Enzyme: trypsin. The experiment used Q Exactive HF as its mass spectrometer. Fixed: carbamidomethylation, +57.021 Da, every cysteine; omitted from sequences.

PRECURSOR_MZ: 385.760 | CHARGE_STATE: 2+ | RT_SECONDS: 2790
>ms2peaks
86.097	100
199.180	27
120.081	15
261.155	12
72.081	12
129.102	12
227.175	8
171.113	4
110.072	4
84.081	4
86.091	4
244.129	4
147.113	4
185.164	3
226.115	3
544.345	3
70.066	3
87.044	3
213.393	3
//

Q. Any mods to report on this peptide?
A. No.

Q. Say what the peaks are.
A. {"147.113": "y1", "261.155": "y2", "544.345": "y5", "227.175": "b2", "129.102": "y1-H2O", "244.129": "y2-NH3", "199.180": "a2", "171.113": "internal VA", "72.081": "Imm-V", "84.081": "Imm-K-NH3", "86.097": "Imm-L/I"}

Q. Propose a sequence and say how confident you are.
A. ILIVANK - 90%

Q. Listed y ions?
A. y1, y2 and y5.

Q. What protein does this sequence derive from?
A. Type I restriction endonuclease subunit R (F6W70_15745, A0AAD3WZ33, Microbacterium maritypicum), residues 640 to 646.